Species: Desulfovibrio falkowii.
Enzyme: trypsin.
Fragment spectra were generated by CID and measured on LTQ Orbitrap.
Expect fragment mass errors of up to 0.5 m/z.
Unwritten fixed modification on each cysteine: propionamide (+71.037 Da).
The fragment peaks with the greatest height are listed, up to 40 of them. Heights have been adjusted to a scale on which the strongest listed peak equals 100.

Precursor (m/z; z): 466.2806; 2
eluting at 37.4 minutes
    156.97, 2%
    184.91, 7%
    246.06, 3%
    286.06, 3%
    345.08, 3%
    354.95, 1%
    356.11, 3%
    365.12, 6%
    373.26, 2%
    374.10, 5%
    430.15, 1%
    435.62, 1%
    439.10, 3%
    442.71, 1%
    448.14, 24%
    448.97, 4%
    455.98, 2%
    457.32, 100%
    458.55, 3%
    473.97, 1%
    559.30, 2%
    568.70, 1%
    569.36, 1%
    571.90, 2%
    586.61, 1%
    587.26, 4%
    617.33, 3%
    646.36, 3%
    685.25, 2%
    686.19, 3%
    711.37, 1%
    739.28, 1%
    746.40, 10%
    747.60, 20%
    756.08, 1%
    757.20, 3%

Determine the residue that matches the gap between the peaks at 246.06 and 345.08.
Taking the difference yields 99.02, in agreement with valine (V), residue mass 99.07.

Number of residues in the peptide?
Its length is 9 residues.

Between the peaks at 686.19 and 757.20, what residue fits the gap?
Here the gap is 71.01, a match for alanine (A) with its residue mass of 71.04.

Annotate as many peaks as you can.
246.06 y2, 345.08 y3, 646.36 y6, 747.60 y7, 374.10 y7 2+, 184.91 b2, 286.06 b3, 587.26 b6, 686.19 b7, 757.20 b8, 457.32 prec-H2O 2+

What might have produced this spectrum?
{"ALTSTIVAR": 0.99}